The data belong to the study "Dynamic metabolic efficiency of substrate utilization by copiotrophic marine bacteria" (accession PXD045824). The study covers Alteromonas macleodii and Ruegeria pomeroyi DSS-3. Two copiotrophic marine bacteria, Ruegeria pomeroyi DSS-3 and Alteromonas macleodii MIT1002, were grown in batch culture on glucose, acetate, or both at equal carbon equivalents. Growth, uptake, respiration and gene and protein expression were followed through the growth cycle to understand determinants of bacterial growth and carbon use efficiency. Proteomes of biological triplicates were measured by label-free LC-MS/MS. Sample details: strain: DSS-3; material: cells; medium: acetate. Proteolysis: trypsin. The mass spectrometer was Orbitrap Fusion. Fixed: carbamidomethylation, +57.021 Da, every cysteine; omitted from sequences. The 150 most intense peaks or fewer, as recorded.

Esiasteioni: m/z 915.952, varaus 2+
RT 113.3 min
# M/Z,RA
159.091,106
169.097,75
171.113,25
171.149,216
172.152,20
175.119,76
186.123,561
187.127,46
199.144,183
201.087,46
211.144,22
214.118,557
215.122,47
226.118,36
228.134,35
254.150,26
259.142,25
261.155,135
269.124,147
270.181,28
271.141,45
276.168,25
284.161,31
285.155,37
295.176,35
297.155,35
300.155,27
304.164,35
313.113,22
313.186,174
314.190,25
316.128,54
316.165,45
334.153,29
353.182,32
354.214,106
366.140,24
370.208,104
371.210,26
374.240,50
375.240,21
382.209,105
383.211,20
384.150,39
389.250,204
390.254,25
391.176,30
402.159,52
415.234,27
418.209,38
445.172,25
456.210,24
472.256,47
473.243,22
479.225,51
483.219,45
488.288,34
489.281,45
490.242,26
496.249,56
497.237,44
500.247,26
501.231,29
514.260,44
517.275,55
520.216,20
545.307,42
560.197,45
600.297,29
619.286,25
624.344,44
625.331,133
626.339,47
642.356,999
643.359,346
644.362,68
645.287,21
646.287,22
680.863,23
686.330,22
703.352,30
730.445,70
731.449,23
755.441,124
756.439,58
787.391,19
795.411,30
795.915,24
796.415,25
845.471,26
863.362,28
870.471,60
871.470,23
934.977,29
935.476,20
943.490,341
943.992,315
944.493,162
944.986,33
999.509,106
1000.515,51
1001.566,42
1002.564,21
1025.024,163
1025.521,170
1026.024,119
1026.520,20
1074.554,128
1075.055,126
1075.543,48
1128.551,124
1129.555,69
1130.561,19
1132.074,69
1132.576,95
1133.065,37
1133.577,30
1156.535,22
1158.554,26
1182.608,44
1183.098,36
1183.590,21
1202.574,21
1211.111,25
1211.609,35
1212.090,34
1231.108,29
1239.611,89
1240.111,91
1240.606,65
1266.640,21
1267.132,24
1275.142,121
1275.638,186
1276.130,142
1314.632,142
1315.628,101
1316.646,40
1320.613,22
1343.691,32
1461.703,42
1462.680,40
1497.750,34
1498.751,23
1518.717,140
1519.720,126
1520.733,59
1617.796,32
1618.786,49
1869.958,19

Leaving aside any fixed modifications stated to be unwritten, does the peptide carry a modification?
Modifications to report: none.

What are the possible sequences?
NVVGFWEEDIPGNINK (0.99)

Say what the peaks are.
642.356 -> y6; 186.123 -> a2; 214.118 -> b2; 643.359 -> y6 iso1; 313.186 -> b3; 269.124 -> int PGN; 1314.632 -> y11; 1518.717 -> y13; 261.155 -> y2; 625.331 -> y6-NH3; 1519.720 -> y13 iso1; 755.441 -> y7; 1128.551 -> y10; 159.091 -> W immonium; 999.509 -> y9; 382.209 -> int IPGN; 370.208 -> b4; 1315.628 -> y11 iso1; 1129.555 -> y10 iso1; 644.362 -> y6 iso2; 870.471 -> y8; 1520.733 -> y13 iso2; 756.439 -> y7 iso1; 496.249 -> int PGNIN; 517.275 -> b5; 316.128 -> int WE; 1000.515 -> y9 iso1; 374.240 -> y3; 1618.786 -> y14 iso1; 215.122 -> b2 iso1; 626.339 -> y6-NH3 iso1; 187.127 -> a2 iso1; 489.281 -> a5; 560.197 -> int WEED; 1461.703 -> y12; 545.307 -> y5; 285.155 -> int GNI; 295.176 -> b3-H2O; 228.134 -> int NI; 304.164 -> int VGF; 1617.796 -> y14; 353.182 -> b4-NH3; 703.352 -> b6; 391.176 -> int GFW; 334.153 -> int FW; 371.210 -> b4 iso1; 490.242 -> int VGFW; 500.247 -> b5-NH3; 314.190 -> b3 iso1; 445.172 -> int WEE; 871.470 -> y8 iso1; 686.330 -> b6-NH3; 211.144 -> int IP; 375.240 -> y3 iso1; 520.216 -> int GFWE; 383.211 -> int IPGN iso1; 1130.561 -> y10 iso2
Apparently also in the isolation window: VVAGGTDVYPAQGTAPFDRDILDLTR (3+), giving 175.119 -> y1; 199.144 -> b2; 270.181 -> b3; 276.168 -> y2; 389.250 -> y3; 600.297 -> b7; 730.445 -> y6; 845.471 -> y7; 1001.566 -> y8; 1316.646 -> b14